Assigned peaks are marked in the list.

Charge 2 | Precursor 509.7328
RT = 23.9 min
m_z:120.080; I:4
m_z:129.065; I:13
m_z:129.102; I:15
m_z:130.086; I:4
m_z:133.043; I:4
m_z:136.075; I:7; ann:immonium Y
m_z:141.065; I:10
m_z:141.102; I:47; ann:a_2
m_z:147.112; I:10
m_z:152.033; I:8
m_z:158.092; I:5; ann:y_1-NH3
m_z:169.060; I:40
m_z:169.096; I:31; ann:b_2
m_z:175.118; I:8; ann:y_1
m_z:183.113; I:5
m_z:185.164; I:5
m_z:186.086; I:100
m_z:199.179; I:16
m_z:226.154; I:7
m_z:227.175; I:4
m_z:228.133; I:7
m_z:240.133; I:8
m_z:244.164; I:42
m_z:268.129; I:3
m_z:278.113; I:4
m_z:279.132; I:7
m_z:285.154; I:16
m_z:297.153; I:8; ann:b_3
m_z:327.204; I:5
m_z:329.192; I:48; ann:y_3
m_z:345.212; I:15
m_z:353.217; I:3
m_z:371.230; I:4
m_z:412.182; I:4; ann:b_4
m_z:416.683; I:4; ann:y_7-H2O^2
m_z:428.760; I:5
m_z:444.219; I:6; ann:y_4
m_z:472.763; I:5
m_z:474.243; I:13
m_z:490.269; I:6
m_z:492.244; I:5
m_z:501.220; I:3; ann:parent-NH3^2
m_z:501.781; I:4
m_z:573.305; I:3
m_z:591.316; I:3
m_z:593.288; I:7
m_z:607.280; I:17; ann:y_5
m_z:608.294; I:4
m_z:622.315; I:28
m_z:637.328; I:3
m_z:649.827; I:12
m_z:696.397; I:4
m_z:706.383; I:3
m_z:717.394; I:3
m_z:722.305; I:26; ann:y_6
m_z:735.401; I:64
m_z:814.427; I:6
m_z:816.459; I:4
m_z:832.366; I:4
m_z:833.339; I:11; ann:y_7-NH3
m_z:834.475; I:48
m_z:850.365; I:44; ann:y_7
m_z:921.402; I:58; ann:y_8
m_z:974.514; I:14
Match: PAQDYDGPR [0.99]
Mods: none
Theoretical neutral mass: 1017.4516 Da
Cleavages seen: 7 of 8
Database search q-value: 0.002
Taxon: Caenorhabditis elegans
Neutral mass: 1017.451 Da
Stretches of unproven order: G7-P8

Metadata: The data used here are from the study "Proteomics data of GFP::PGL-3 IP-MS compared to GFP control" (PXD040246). The biological material was derived from Caenorhabditis elegans. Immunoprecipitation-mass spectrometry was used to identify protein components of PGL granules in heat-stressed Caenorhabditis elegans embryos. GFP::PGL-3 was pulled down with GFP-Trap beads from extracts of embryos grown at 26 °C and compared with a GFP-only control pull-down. Proteins were cut into peptides with trypsin. Mass spectrometer: Orbitrap Exploris 480. Fragmentation method: HCD.